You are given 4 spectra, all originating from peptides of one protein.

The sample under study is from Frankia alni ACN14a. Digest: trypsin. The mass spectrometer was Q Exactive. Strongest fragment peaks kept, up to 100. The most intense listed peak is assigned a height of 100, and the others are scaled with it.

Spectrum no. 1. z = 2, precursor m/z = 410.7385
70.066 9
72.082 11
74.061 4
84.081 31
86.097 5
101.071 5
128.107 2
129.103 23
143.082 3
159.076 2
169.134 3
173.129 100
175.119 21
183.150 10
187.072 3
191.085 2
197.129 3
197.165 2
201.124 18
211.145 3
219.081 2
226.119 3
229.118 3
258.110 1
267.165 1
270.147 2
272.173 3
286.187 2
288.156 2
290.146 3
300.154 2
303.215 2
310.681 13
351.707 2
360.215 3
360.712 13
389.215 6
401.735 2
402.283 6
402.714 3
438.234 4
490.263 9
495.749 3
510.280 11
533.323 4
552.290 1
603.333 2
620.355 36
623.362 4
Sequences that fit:
  TVSMVKR, probability 99%
Fragment ions: 72.082 Imm-V; 74.061 a1; 84.081 Imm-K-NH3; 173.129 a2; 175.119 y1; 191.085 int. SM-CO; 201.124 b2; 219.081 int. SM; 267.165 y4++; 270.147 b3-H2O; 286.187 y2-NH3; 288.156 b3; 303.215 y2; 310.681 y5++; 360.215 y6++; 401.735 prec-H2O++; 402.283 y3; 533.323 y4; 603.333 y5-NH3; 620.355 y5

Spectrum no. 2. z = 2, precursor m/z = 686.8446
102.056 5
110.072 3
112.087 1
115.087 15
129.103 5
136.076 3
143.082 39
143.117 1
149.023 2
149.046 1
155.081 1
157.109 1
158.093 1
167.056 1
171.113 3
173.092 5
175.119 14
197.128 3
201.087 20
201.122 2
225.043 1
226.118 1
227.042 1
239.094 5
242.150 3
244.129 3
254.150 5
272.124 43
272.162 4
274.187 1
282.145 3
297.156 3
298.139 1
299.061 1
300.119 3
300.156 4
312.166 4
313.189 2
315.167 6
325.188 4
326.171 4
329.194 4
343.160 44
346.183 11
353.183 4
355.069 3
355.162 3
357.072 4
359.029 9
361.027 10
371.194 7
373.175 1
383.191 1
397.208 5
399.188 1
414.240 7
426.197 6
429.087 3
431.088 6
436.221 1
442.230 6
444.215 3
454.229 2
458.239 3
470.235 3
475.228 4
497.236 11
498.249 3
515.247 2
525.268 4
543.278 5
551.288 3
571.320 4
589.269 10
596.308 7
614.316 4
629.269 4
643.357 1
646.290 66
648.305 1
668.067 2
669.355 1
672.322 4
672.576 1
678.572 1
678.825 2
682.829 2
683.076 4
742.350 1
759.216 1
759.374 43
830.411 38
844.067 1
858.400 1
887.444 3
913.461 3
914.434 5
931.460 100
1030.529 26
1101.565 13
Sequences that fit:
  AAEAVTAIGNEGNR, probability 99%
Fragment ions: 102.056 Imm-E; 112.087 Imm-R-NH3; 115.087 a2; 143.082 b2; 143.117 int. AV-CO; 155.081 int. TA-H2O; 157.109 y1-H2O; 158.093 y1-NH3; 171.113 int. AV; 173.092 int. TA; 175.119 y1; 201.087 int. AE; 201.122 int. VT; 242.150 int. AIG; 244.129 a3; 254.150 int. AVT-H2O; 272.124 b3; 272.162 int. AVT; 282.145 int. EAV-H2O; 300.156 int. EAV; 315.167 a4; 343.160 b4; 346.183 y3; 371.194 int. AEAV; 442.230 b5; 475.228 y4; 525.268 b6-H2O; 543.278 b6; 551.288 y11++; 589.269 y5; 596.308 b7-H2O; 614.316 b7; 629.269 y6-NH3; 646.290 y6; 742.350 y7-NH3; 759.374 y7; 830.411 y8; 914.434 y9-NH3; 931.460 y9; 1030.529 y10; 1101.565 y11

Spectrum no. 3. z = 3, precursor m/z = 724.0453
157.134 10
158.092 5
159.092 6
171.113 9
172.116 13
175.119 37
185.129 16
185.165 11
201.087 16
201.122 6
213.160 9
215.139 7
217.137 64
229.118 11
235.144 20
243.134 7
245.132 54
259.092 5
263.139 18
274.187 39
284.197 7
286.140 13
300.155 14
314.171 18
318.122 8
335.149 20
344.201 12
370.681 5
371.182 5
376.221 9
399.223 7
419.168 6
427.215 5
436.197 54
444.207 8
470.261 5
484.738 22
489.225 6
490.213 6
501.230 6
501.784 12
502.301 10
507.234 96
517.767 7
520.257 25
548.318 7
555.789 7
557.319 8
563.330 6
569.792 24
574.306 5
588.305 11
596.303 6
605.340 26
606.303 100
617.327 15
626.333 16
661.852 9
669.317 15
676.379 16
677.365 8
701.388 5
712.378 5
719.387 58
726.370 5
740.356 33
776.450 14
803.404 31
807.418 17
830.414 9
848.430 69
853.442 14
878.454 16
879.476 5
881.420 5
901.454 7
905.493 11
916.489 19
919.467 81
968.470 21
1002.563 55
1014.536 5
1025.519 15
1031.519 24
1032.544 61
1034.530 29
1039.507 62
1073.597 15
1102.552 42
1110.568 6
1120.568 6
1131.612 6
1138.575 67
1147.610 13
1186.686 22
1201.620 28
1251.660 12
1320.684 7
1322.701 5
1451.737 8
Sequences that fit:
  KEDAGPAALDAVLAELVATC(+57.02)R, probability 99%
Fragment ions: 157.134 int. AL-CO; 158.092 y1-NH3; 171.113 int. AV; 175.119 y1; 185.129 int. AL; 185.165 int. VL-CO; 201.087 int. AE; 201.122 int. LD-CO; 213.160 int. VL; 215.139 int. EL-CO; 229.118 int. LD; 243.134 int. EL; 284.197 int. AVL; 286.140 int. DAV; 300.155 int. ALD; 314.171 int. LAE; 318.122 y2-NH3; 335.149 y2; 370.681 b8++; 399.223 int. LDAV; 419.168 y3-NH3; 436.197 y3; 444.207 b4; 484.738 b10++; 489.225 y4-H2O; 490.213 y4-NH3; 501.230 b5; 507.234 y4; 520.257 b11++; 569.792 b12++; 606.303 y5; 617.327 b13-H2O++; 626.333 b13++; 661.852 b14++; 669.317 b7; 719.387 y6; 726.370 b15++; 740.356 b8; 830.414 y7-H2O; 848.430 y7; 853.442 b9; 901.454 y8-H2O; 919.467 y8; 968.470 b10; 1014.536 y9-H2O; 1032.544 y9; 1039.507 b11; 1120.568 b12-H2O; 1131.612 y10; 1138.575 b12; 1251.660 b13; 1322.701 b14; 1451.737 b15
Another precursor seems to contribute: YVLAPEIFEVLR/2 at m/z 724.91, with 263.139 b2; 376.221 b3; 1002.563 y8; 1073.597 y9; 1186.686 y10

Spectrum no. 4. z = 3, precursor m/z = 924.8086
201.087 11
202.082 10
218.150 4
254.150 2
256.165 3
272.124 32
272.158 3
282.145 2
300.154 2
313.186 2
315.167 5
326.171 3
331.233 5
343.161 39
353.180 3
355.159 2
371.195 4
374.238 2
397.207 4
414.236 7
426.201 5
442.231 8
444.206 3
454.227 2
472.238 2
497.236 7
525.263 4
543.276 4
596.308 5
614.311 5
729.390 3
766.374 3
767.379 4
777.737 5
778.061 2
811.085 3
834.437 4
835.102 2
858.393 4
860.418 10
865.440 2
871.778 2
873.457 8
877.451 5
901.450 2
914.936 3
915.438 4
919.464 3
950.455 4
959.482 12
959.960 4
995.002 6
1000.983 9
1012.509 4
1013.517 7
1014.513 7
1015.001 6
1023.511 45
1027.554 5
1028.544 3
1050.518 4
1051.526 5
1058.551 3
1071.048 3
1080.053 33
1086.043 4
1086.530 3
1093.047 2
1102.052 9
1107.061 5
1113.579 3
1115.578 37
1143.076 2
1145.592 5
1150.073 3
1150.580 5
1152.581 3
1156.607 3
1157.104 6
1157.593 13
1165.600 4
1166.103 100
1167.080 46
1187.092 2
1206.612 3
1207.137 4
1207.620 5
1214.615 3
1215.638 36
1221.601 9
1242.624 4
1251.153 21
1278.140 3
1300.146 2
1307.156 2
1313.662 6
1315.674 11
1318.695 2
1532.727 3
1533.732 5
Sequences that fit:
  AAEAVTAIGNEGNRYVEAARPWDLAK, probability 99%
Fragment ions: 201.087 int. AE; 218.150 y2; 272.124 b3; 282.145 int. EAV-H2O; 300.154 int. EAV; 315.167 a4; 331.233 y3; 343.161 b4; 371.195 int. AEAV; 414.236 a5; 442.231 b5; 525.263 b6-H2O; 543.276 b6; 596.308 b7-H2O; 614.311 b7; 729.390 y6; 834.437 y23+++; 873.457 y15++; 877.451 y24+++; 995.002 y17++; 1013.517 b20-H2O++; 1014.513 y18-H2O++; 1015.001 y18-NH3++; 1023.511 y18++; 1027.554 y9; 1071.048 b21++; 1080.053 y19++; 1107.061 y20-NH3++; 1115.578 y20++; 1156.607 y10; 1157.104 y21-H2O++; 1157.593 y21-NH3++; 1166.103 y21++; 1206.612 y22-H2O++; 1207.137 y22-NH3++; 1215.638 y22++; 1221.601 b23++; 1242.624 y23-NH3++; 1251.153 y23++; 1278.140 b24++; 1307.156 y24-NH3++; 1313.662 b25++; 1315.674 y24++

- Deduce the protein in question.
  methionine--tRNA ligase (metG, Q0RS10).

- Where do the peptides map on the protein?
  TVSMVKR (364-370), AAEAVTAIGNEGNR (412-425), AAEAVTAIGNEGNRYVEAARPWDLAK (412-437), KEDAGPAALDAVLAELVATCR (441-461).

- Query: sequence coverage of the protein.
  54 of 503 residues, which is 11%.